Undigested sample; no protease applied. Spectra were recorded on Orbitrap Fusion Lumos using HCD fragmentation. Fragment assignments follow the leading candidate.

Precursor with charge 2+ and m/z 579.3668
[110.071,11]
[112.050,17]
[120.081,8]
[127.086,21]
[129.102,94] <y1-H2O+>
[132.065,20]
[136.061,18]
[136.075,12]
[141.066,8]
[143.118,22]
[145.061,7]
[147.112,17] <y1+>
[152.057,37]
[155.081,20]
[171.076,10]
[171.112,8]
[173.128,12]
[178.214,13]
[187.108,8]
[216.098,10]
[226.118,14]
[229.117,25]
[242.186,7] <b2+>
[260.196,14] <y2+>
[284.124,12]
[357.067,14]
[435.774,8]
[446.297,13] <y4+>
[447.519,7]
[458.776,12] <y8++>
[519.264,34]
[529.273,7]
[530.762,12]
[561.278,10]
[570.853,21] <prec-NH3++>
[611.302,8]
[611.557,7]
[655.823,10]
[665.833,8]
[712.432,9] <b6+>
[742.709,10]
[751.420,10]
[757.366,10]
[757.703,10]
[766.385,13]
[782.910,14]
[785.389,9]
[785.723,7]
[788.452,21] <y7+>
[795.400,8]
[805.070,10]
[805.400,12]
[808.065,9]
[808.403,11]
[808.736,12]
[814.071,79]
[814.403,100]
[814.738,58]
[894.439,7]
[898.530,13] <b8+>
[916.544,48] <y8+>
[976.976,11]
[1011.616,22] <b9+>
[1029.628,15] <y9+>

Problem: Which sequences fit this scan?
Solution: KIKQVDSVLK
ID confidence: firm

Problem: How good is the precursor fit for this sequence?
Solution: Theory gives m/z 579.3663; the error is then +0.9 ppm.

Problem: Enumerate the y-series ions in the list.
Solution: y1, y2, y4, y7, y8 and y9.

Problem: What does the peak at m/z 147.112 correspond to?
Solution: The ion at m/z 147.112 is y1+, corresponding to the last residue (K), charge 1+.

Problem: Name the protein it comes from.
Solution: Nesprin-2 (SYNE2, Q8WXH0), residues 1890 to 1899.